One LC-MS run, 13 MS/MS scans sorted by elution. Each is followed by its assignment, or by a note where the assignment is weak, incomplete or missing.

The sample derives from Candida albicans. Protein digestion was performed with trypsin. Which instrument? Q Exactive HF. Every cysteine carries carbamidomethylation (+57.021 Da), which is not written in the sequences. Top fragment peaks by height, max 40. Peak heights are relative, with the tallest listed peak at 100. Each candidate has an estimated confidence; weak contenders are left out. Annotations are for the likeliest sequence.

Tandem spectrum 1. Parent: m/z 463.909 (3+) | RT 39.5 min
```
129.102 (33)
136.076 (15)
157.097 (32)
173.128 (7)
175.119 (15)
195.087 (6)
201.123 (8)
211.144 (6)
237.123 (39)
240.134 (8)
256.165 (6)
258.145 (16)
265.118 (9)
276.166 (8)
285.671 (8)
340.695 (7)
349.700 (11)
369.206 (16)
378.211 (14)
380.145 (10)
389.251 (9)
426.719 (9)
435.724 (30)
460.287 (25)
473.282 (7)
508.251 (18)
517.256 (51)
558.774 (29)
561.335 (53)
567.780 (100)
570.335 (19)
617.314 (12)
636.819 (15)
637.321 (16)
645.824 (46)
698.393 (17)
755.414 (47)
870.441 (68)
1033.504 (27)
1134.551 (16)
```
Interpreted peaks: 570.335 = y5, 175.119 = y1, 285.671 = y5^2, 473.282 = y4
Candidates, best first: {"LKDMDDVPAQVR with an M+3 precursor": 0.85}
Mods: none; From protein: Coi1p (COI1, Q5A799)

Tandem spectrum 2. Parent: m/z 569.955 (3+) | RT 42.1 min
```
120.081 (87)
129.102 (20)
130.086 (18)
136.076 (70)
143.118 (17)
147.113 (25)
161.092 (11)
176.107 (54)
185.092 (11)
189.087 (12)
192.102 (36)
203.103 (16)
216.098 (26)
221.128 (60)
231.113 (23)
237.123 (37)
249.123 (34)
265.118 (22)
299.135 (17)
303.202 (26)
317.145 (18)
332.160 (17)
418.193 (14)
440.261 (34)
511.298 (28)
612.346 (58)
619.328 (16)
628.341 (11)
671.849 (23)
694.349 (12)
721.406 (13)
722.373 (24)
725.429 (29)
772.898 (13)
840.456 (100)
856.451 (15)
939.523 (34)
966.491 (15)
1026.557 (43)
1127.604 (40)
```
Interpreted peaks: 840.456 = y8, 136.076 = Y immonium, 612.346 = y6, 1026.557 = y10, 1127.604 = y11, 237.123 = a2, 440.261 = y4, 939.523 = y9, 725.429 = y7, 511.298 = y5, 303.202 = y3, 216.098 = int(SQ), 147.113 = y1, 722.373 = y14^2, 671.849 = y13^2, 265.118 = b2, 129.102 = y1-H2O, 317.145 = int(TSQ), 130.086 = y1-NH3, 299.135 = int(TSQ-H2O), 619.328 = y12-H2O^2, 203.103 = int(TT), 418.193 = int(TTSQ), 772.898 = y15^2, 189.087 = int(TS), 185.092 = int(TT-H2O), 161.092 = int(TS-CO)
Candidates, best first: {"YTTSQTSVDLTAHGVK": 0.75}

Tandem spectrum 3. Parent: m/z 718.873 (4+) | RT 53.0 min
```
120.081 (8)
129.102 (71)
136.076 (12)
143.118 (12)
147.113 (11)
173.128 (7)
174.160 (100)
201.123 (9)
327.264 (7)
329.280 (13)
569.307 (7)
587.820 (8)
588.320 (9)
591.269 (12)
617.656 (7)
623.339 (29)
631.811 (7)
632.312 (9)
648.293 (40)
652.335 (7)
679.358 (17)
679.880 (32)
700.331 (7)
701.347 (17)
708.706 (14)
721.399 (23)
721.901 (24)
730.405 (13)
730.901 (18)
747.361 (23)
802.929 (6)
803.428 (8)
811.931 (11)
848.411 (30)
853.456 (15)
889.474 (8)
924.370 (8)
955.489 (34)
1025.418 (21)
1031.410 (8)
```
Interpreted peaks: 129.102 = y1-H2O, 648.293 = y6, 955.489 = b18^2, 679.880 = b13^2, 848.411 = y8, 623.339 = b12^2, 721.901 = b14-H2O^2+i, 747.361 = y7, 721.399 = b14-H2O^2, 730.901 = b14^2+i, 853.456 = b16-H2O^2, 708.706 = b20^3, 730.405 = b14^2, 591.269 = y5, 136.076 = Y immonium, 147.113 = y1, 811.931 = b15^2, 588.320 = b11^2+i, 201.123 = int(VT), 803.428 = b15-NH3^2, 587.820 = b11^2, 173.128 = int(VT-CO), 802.929 = b15-H2O^2
Candidates, best first: {"RGPVAVTLHNEAITYTADITVGSDNQK with an M+2 precursor": 0.90}
Mods: none; From protein: Secreted aspartic protease 5 (SAP5, P43094)

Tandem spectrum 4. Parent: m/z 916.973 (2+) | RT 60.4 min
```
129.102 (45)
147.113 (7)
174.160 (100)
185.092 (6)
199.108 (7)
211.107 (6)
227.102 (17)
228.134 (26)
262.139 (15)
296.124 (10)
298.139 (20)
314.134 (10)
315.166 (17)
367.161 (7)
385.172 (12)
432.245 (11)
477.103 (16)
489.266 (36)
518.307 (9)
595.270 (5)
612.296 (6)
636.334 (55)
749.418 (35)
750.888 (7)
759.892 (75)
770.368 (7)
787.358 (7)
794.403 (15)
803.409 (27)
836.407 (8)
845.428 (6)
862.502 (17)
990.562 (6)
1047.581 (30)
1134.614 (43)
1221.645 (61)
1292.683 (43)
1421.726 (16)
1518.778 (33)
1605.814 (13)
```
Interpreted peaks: 759.892 = y15^2, 1221.645 = y12, 636.334 = y6, 129.102 = y1-H2O, 1134.614 = y11, 1292.683 = y13, 489.266 = y5, 749.418 = y7, 1518.778 = y15, 1047.581 = y10, 803.409 = y16^2, 228.134 = b2, 298.139 = b3-NH3, 227.102 = int(PE), 862.502 = y8, 315.166 = b3, 1421.726 = y14, 794.403 = y16-H2O^2, 262.139 = y2, 1605.814 = y16, 385.172 = int(SPEA), 432.245 = y4, 314.134 = int(SPE), 296.124 = int(SPE-H2O), 199.108 = int(PE-CO), 750.888 = y15-H2O^2, 147.113 = y1, 990.562 = y9, 185.092 = int(SP), 211.107 = b2-NH3, 612.296 = b6, 595.270 = b6-NH3
Candidates, best first: {"LNSPEASSGQIIFGGIDK": 0.99}
Mods: none

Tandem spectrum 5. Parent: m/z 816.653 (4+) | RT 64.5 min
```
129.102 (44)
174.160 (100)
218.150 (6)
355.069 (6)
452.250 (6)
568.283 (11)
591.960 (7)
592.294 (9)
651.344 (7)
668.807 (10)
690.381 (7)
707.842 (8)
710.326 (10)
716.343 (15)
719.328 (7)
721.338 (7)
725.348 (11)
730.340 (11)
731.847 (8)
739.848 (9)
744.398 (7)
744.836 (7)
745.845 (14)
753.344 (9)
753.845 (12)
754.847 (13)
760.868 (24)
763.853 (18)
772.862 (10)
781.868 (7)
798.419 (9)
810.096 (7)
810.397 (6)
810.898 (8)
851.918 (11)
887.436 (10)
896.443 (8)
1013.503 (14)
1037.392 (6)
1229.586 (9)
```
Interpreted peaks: 129.102 = y1-H2O, 760.868 = b14^2, 716.343 = b13-H2O^2, 1013.503 = y9, 725.348 = b13^2, 851.918 = b16-H2O^2, 887.436 = b17-H2O^2, 668.807 = b12^2, 798.419 = y7, 1229.586 = y11, 896.443 = b17^2, 810.898 = b15^2+i, 651.344 = y6, 218.150 = y2, 810.397 = b15^2, 452.250 = y4
Candidates, best first: {"SPSHLHPM[+15.9949]AQFSIAVTALESESQFAQAYAK with an M+1 precursor": 0.85}
Mods: oxidation on M8; From protein: Citrate synthase (CIT1, A0A1D8PSH3)

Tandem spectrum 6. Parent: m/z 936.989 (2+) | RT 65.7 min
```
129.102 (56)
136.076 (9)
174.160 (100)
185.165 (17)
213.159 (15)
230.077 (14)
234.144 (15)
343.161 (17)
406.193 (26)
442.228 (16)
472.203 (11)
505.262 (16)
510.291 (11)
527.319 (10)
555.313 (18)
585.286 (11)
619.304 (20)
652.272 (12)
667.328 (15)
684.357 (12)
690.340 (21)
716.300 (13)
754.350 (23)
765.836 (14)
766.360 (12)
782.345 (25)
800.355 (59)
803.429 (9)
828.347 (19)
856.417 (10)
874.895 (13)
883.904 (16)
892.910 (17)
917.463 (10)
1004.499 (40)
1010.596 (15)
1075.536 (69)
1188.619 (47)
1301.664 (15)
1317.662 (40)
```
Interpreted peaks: 1075.536 = y11, 129.102 = y1-H2O, 1188.619 = y12, 1004.499 = y10, 1317.662 = y13, 406.193 = y4, 690.340 = y7, 619.304 = y6, 555.313 = b5, 185.165 = a2, 343.161 = int(DNL), 442.228 = b4, 505.262 = y5, 667.328 = b6-NH3, 213.159 = b2, 234.144 = y2, 230.077 = int(DN), 684.357 = b6, 472.203 = int(DNLE), 917.463 = y9, 527.319 = a5, 803.429 = y8
Candidates, best first: {"LVDNLEIASNLANVGDSK with an M+1 precursor": 0.99}
Mods: none; From protein: Homocysteine/cysteine synthase (MET15, Q59US5)

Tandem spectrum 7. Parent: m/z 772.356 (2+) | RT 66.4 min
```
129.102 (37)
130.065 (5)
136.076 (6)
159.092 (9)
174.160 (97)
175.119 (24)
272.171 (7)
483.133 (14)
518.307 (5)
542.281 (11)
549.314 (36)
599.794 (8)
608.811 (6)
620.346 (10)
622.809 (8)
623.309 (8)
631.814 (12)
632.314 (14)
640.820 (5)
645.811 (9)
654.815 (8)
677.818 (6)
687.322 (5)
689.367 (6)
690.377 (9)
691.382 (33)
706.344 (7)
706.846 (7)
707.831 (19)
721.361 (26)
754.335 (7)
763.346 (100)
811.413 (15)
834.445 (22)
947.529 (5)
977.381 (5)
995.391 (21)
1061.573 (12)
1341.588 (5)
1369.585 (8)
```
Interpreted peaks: 763.346 = precursor-H2O^2, 549.314 = y4, 721.361 = y6, 175.119 = y1, 834.445 = y7, 995.391 = b9, 707.831 = y12^2, 483.133 = b4, 1061.573 = y9, 1369.585 = b12, 947.529 = y8, 1341.588 = a12, 977.381 = b9-H2O
Candidates, best first: {"ESEDNILGDNFLR with a sodium ion in place of a proton (+21.982 Da); the site is not settled": 0.90}
From protein: Secreted aspartic protease 5 (SAP5, P43094)

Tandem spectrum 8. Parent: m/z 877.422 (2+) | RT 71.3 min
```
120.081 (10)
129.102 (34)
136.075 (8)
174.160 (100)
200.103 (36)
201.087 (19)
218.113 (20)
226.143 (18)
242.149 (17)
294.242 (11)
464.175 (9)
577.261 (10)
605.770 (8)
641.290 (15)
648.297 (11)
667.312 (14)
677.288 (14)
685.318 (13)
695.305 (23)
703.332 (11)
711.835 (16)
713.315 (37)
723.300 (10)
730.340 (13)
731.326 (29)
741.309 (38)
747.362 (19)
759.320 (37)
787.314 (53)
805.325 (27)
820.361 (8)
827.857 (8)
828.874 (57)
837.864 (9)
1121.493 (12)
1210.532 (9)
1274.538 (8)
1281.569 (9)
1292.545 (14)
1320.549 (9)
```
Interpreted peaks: 200.103 = y2-H2O, 218.113 = y2, 747.362 = b7, 201.087 = y2-NH3, 730.340 = b7-NH3, 648.297 = b6, 577.261 = b5, 1210.532 = b12, 1281.569 = b13, 464.175 = b4, 136.075 = Y immonium
Candidates, best first: {"YGENLAVGYADGAAALQA": 0.90}
Mods: none; From protein: Secreted protein RBT4 (RBT4, Q5AB48)

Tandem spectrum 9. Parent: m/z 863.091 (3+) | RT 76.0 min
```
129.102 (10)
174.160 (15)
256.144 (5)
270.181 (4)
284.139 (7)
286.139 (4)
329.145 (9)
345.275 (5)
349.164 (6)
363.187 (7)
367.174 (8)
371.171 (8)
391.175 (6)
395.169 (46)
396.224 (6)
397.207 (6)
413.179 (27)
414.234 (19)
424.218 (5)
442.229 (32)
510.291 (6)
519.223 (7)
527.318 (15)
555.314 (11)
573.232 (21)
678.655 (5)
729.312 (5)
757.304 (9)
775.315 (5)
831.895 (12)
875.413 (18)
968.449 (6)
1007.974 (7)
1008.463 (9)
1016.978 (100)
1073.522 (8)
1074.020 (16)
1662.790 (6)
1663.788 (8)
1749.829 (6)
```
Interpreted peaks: 1016.978 = y18^2, 442.229 = b5, 413.179 = int(PNSGG), 414.234 = a5, 875.413 = y16^2, 1074.020 = y19^2+i, 527.318 = a6, 831.895 = y15^2, 555.314 = b6, 129.102 = y1-H2O, 329.145 = b4, 1008.463 = y18-NH3^2, 371.171 = int(PWS), 1663.788 = y15+i, 1073.522 = y19^2, 284.139 = int(PW), 1007.974 = y18-H2O^2, 363.187 = y3, 1662.790 = y15, 1749.829 = y16, 968.449 = y17^2, 424.218 = b5-H2O, 256.144 = int(PW-CO), 270.181 = int(VGL)
Candidates, best first: {"N[+0.9840]GVGLIPWSPNSGGVLCRPFDSEK": 0.85}
Mods: deamidation on N1; From protein: Ifd6p (IFD6, A0A1D8PD78)

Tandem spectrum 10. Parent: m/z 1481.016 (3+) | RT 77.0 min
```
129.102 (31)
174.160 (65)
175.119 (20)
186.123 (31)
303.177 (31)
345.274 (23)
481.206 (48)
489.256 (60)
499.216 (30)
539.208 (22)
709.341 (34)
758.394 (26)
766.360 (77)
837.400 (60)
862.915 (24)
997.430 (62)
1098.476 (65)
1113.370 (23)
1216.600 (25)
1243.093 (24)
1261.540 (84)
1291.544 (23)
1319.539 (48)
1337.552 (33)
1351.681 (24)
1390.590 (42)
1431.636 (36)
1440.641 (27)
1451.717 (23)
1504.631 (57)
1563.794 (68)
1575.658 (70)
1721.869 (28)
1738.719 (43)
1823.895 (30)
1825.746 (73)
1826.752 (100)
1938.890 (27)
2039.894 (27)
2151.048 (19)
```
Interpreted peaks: 1826.752 = y15+i, 1261.540 = y10, 766.360 = y6, 1825.746 = y15, 1575.658 = y13, 1563.794 = b14, 1098.476 = y9, 997.430 = y8, 489.256 = y3, 837.400 = y7, 1504.631 = y12, 1738.719 = y14, 1390.590 = y11, 709.341 = y5, 186.123 = a2, 303.177 = y2, 499.216 = y8^2, 1721.869 = b16, 2039.894 = y17, 758.394 = b7, 1216.600 = b11, 1243.093 = b23-NH3^2, 175.119 = y1, 2151.048 = b20
Candidates, best first: {"NVPAGYRPFVDAYISATDVNSYTLSYANEYTCAGGYWQR with an M+1 precursor": 0.98}
Mods: only the fixed ones; From protein: Agglutinin-like protein 3 (ALS3, Q59L12)

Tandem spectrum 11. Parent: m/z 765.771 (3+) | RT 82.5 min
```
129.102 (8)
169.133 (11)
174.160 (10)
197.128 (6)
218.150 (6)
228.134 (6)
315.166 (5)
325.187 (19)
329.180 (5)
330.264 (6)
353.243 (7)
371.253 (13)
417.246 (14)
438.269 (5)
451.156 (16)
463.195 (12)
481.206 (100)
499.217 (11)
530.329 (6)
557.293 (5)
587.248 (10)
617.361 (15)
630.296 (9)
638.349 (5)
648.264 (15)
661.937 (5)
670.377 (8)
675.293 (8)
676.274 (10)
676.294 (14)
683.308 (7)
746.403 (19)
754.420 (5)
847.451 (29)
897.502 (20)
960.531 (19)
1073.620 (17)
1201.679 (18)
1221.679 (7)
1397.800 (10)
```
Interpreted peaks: 847.451 = y8, 897.502 = b9, 325.187 = int(VQP), 746.403 = y7, 960.531 = y9, 1201.679 = y11, 1073.620 = y10, 617.361 = y6, 417.246 = y4, 1397.800 = y13, 670.377 = b7, 129.102 = y1-H2O, 1221.679 = b12, 218.150 = y2, 530.329 = y5, 228.134 = int(AGV), 754.420 = y14-H2O^2, 438.269 = int(LVQP), 557.293 = b6, 329.180 = b4, 315.166 = int(SAGV)
Candidates, best first: {"LSAGVELVQPVQILTESIAQAK with an M+1 precursor": 0.99}
Mods: none; From protein: mannose-1-phosphate guanylyltransferase (PSA2, Q5AL34)

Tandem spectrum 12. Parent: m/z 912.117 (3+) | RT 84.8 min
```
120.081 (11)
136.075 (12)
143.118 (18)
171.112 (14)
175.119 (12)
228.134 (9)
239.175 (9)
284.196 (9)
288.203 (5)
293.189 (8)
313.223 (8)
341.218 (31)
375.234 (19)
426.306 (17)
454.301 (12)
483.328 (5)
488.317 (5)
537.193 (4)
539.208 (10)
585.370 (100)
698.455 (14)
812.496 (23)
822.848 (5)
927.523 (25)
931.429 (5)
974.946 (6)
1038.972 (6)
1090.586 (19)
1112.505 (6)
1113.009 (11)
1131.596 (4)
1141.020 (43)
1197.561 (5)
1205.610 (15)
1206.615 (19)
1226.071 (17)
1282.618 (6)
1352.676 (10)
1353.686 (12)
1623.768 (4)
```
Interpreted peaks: 585.370 = y5, 1141.020 = y20^2, 341.218 = b4, 927.523 = y8, 812.496 = y7, 1206.615 = y10+i, 375.234 = y3, 1090.586 = y9, 143.118 = a2, 1226.071 = y22^2, 426.306 = a5, 1205.610 = y10, 171.112 = b2, 698.455 = y6, 1353.686 = y11+i, 136.075 = Y immonium, 454.301 = b5, 175.119 = y1, 120.081 = F immonium, 1113.009 = y19^2+i, 1352.676 = y11, 284.196 = b3, 228.134 = int(NL), 293.189 = y5^2, 313.223 = a4, 1112.505 = y19^2, 974.946 = y17^2, 1038.972 = y18^2, 1282.618 = y23^2, 1197.561 = y21^2, 288.203 = y2, 931.429 = y16^2, 488.317 = y4
Candidates, best first: {"GILGIGFQSGEATEFDYDNLPISLR with a sodium ion in place of a proton (+21.982 Da); the site is not settled": 0.90}
From protein: Secreted aspartic protease 5 (SAP5, P43094)

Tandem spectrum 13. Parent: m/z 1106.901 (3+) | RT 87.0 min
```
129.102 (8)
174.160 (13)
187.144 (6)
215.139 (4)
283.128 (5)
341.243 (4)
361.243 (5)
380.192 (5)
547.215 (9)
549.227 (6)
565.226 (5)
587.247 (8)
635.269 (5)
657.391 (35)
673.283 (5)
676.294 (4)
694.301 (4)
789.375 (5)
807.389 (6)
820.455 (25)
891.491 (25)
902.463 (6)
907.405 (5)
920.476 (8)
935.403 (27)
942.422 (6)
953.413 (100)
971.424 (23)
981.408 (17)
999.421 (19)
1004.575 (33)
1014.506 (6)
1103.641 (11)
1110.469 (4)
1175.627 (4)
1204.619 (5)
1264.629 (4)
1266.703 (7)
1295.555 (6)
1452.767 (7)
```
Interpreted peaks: 657.391 = y6, 1004.575 = y9, 891.491 = y8, 820.455 = y7, 1103.641 = y10, 920.476 = b9, 129.102 = y1-H2O, 1266.703 = y11, 1452.767 = y13, 807.389 = b8, 902.463 = b9-H2O, 789.375 = b8-H2O, 1204.619 = b12, 361.243 = y3, 676.294 = b7-H2O, 694.301 = b7
Candidates, best first: {"GDTVSSFIIGNISPDSGAFGEYVIAYPQATIK with an M+1 precursor": 0.90}
Mods: none; From protein: Ifr2p (IFR2, A0A1D8PSE7)